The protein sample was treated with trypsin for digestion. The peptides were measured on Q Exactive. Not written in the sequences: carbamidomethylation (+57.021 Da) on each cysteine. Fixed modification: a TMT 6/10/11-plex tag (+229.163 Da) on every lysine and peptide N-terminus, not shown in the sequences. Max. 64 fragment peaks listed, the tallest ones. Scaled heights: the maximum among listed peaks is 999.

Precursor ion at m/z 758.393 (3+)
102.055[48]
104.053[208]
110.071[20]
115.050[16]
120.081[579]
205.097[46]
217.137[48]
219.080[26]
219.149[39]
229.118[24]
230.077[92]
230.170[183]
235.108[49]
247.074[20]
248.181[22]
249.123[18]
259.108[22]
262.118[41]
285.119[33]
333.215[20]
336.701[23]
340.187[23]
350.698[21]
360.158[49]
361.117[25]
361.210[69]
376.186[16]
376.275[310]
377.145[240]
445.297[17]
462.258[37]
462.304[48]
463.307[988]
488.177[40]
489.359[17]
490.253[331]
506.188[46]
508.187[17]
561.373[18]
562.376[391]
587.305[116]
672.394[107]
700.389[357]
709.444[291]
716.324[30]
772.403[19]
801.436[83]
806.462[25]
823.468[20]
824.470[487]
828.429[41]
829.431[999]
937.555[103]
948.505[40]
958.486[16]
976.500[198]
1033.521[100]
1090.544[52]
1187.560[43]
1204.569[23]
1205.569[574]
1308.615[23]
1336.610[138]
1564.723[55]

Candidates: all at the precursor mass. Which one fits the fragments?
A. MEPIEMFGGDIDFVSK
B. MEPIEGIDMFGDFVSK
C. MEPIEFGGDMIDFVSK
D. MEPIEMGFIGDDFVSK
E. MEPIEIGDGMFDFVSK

The answer is C. Matching b and y ions: 13 for A, 11 for B, 17 for C, 11 for D and 11 for E.

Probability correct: 99%
Fragment assignments: 376.275 (y1); 463.307 (y2); 562.376 (y3); 709.444 (y4); 824.470 (y5); 937.555 (y6); 361.210 (b1); 490.253 (b2); 587.305 (b3); 700.389 (b4); 829.431 (b5); 976.500 (b6); 1033.521 (b7); 1090.544 (b8); 1205.569 (b9); 1336.610 (b10); 1564.723 (b12); 445.297 (y2-H2O); 806.462 (y5-H2O); 958.486 (b6-H2O); 1187.560 (b9-H2O); 333.215 (a1); 462.258 (a2); 672.394 (a4); 801.436 (a5); 948.505 (a6); 1308.615 (a10); 115.050 (int GG); 205.097 (int FG); 219.080 (int DM-CO); 229.118 (int ID); 230.077 (int GGD); 247.074 (int DM); 262.118 (int FGG); 340.187 (int EPI); 360.158 (int DMI); 361.117 (int GGDM); 376.186 (int IDF); 377.145 (int FGGD); 102.055 (immonium E); 104.053 (immonium M); 120.081 (immonium F); 230.170 (cleaved tag)